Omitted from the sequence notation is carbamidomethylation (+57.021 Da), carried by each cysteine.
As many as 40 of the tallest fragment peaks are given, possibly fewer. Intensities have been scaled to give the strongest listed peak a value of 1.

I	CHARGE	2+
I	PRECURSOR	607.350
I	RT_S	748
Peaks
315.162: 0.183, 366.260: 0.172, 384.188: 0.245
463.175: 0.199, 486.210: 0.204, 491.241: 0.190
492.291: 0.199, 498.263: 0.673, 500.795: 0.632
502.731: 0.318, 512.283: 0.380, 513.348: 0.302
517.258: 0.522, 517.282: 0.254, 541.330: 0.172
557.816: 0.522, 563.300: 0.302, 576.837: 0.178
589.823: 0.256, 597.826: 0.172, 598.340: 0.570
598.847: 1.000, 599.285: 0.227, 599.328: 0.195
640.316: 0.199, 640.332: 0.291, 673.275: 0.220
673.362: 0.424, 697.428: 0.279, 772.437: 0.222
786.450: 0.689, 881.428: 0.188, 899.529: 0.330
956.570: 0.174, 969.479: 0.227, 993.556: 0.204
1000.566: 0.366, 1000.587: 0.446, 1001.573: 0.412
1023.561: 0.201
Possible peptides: {"VNTLIRPN[Deamidated]GTK": "50%", "something else": "50%"}
Peak annotations:
- 517.258: y(5)
- 673.362: y(6)
- 786.450: y(7)
- 899.529: y(8)
- 1000.587: y(9)
- 500.795: y(9)²⁺
- 557.816: y(10)²⁺
- 315.162: b(3)
- 541.330: b(5)
- 697.428: b(6)
- 598.340: p-H2O²⁺

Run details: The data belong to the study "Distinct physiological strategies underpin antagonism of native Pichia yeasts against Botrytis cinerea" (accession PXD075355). The study's record names Pichia kudriavzevii and Pichia kluyveri. Recorded for this sample: material: cells from culture; treatment: mono-culture. The protein sample was treated with trypsin for digestion. Acquisition instrument: timsTOF Pro.